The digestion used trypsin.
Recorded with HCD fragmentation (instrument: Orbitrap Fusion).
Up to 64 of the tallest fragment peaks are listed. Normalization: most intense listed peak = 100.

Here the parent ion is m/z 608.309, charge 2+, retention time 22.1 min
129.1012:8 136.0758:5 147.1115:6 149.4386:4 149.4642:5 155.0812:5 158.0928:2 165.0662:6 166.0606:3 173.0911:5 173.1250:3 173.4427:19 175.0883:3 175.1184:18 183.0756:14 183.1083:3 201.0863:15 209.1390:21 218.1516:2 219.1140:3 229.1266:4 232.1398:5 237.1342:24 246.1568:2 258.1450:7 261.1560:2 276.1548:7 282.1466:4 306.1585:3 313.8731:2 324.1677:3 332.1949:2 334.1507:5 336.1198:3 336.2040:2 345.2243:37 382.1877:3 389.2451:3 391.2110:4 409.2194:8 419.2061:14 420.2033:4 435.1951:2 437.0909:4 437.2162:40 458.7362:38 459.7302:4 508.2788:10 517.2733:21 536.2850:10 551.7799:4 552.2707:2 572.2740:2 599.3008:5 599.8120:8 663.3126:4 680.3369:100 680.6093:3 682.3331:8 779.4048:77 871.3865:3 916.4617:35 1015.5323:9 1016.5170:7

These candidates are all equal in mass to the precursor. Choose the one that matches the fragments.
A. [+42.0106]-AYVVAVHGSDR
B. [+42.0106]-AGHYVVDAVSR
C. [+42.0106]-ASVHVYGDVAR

Answer: C

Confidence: 85%
Ions assigned: 136.0758 = immonium Y | 158.0928 = y1-NH3+ | 173.0911 = a2+ | 175.1184 = y1+ | 183.0756 = b2-H2O+ | 201.0863 = b2+ | 209.1390 = int VH-CO | 229.1266 = y2-NH3+ | 237.1342 = int VH | 246.1568 = y2+ | 282.1466 = b3-H2O+ | 306.1585 = int SVH-H2O | 324.1677 = int SVH | 336.1198 = int YGD | 336.2040 = int VHV | 345.2243 = y3+ | 409.2194 = a4+ | 419.2061 = b4-H2O+ | 437.2162 = b4+ | 458.7362 = y8++ | 508.2788 = y9++ | 517.2733 = y5+ | 536.2850 = b5+ | 551.7799 = y10++ | 599.3008 = parent-H2O++ | 663.3126 = y6-NH3+ | 680.3369 = y6+ | 779.4048 = y7+ | 871.3865 = b8+ | 916.4617 = y8+ | 1015.5323 = y9+